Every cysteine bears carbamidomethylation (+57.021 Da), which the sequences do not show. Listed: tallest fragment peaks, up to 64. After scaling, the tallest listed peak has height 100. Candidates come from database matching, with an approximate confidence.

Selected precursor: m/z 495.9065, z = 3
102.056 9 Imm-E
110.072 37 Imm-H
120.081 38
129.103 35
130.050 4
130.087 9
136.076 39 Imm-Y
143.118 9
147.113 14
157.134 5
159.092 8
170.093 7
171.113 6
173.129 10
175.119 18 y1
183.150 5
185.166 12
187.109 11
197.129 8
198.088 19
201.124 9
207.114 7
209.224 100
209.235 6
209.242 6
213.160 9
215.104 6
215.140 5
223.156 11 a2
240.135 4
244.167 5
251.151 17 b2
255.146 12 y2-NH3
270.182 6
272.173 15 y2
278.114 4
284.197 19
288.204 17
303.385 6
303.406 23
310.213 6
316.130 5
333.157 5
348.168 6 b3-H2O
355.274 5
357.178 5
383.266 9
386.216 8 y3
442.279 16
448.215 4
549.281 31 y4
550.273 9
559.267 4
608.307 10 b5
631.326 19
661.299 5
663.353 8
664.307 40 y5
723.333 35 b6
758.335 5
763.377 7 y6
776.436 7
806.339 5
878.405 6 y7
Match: HLDELDVDYNPR [0.99]
Elemental formula: C64H96N18O23; Theoretical neutral mass: 1484.6896 Da; Mass error: +5.4 ppm; Intensity explained: 35%

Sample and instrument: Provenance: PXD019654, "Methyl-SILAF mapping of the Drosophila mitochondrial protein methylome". The sample analysed here came from Drosophila melanogaster. Enzyme used for proteolysis: trypsin. Peptide fragmentation: HCD.